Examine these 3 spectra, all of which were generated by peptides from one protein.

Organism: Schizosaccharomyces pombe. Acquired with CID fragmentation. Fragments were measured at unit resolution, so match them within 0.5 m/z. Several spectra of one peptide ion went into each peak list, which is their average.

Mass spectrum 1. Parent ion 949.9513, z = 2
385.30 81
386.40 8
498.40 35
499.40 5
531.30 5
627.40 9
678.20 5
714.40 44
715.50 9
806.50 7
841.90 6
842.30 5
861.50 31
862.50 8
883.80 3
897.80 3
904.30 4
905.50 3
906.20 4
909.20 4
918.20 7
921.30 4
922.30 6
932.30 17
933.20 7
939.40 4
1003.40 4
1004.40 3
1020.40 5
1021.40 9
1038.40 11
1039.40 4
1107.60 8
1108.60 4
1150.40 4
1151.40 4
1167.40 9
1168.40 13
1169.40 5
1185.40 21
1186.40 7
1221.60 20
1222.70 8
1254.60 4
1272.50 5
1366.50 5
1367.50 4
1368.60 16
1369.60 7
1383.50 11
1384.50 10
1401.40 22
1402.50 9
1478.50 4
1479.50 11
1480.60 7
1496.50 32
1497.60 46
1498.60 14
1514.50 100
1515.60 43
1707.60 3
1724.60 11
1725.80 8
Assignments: 385.30 y3+, 498.40 y4+, 627.40 y5+, 714.40 y6+, 861.50 y7+, 1107.60 y9+, 1221.60 y10+, 1368.60 y11+, 1497.60 y12+, 806.50 y13++, 841.90 y14++, 531.30 b5+, 678.20 b6+, 939.40 b8+, 1038.40 b9+, 1185.40 b10+, 1272.50 b11+, 1401.40 b12+, 1514.50 b13+, 1724.60 b15+, 921.30 b8-H2O+, 922.30 b8-NH3+, 1020.40 b9-H2O+, 1021.40 b9-NH3+, 1167.40 b10-H2O+, 1168.40 b10-NH3+, 1254.60 b11-H2O+, 1383.50 b12-H2O+, 1496.50 b13-H2O+, 1707.60 b15-NH3+, 386.40 y3+ isotope, 499.40 y4+ isotope, 715.50 y6+ isotope, 862.50 y7+ isotope, 1039.40 b9+ isotope, 1108.60 y9+ isotope, 1169.40 b10-NH3+ isotope, 1186.40 b10+ isotope, 1222.70 y10+ isotope, 1369.60 y11+ isotope, 1402.50 b12+ isotope, 1498.60 y12+ isotope, 1515.60 b13+ isotope
Peptide call: DTANEFNM(+15.99)VFSEIPLR - very high

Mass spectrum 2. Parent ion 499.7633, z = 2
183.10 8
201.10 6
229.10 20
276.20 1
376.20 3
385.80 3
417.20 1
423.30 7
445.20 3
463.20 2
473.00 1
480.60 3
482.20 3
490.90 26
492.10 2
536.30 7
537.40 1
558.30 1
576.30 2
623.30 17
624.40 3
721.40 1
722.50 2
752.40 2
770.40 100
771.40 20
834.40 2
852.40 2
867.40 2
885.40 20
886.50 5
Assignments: 276.20 y2+, 423.30 y3+, 536.30 y4+, 623.30 y5+, 770.40 y6+, 385.80 y6++, 885.40 y7+, 229.10 b2+, 376.20 b3+, 463.20 b4+, 576.30 b5+, 852.40 b7+, 752.40 y6-H2O+, 867.40 y7-H2O+, 445.20 b4-H2O+, 558.30 b5-H2O+, 834.40 b7-H2O+, 201.10 a2+, 490.90 parent-H2O++, 537.40 y4+ isotope, 624.40 y5+ isotope, 771.40 y6+ isotope, 886.50 y7+ isotope
Peptide call: IDFSLFEK - very high

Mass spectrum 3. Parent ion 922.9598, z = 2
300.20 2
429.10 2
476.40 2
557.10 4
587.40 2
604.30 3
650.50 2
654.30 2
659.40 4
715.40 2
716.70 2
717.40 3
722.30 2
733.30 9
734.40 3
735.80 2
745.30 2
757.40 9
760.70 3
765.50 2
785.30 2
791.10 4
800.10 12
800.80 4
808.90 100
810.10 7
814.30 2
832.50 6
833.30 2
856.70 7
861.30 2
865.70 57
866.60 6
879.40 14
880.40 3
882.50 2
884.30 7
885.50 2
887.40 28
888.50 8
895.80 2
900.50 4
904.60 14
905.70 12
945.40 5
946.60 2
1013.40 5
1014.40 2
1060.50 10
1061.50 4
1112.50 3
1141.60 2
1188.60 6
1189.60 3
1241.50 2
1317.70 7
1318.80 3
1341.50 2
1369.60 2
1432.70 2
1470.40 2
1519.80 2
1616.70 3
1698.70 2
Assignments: 476.40 y4+, 604.30 y5+, 733.30 y6+, 832.50 y7+, 945.40 y8+, 1060.50 y9+, 1188.60 y10+, 1317.70 y11+, 659.40 y11++, 1432.70 y12+, 1616.70 y14+, 808.90 y14++, 865.70 y15++, 785.30 b7+, 900.50 b8+, 1013.40 b9+, 1112.50 b10+, 1241.50 b11+, 1369.60 b12+, 1698.70 b15+, 587.40 y5-NH3+, 800.10 y14-H2O++, 757.40 a7+, 734.40 y6+ isotope, 946.60 y8+ isotope, 1014.40 b9+ isotope, 1061.50 y9+ isotope, 1189.60 y10+ isotope, 1318.80 y11+ isotope
Peptide call: DIPSDEKDLVEQSIEK - very high

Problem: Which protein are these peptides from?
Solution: Bifunctional purine biosynthesis protein ade10 (ade10, O74928).

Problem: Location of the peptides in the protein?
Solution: DIPSDEKDLVEQSIEK (76-91), IDFSLFEK (387-394), DTANEFNMVFSEIPLR (566-581).

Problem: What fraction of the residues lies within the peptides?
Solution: The peptides include 40 of the 585 residues of the protein (7%).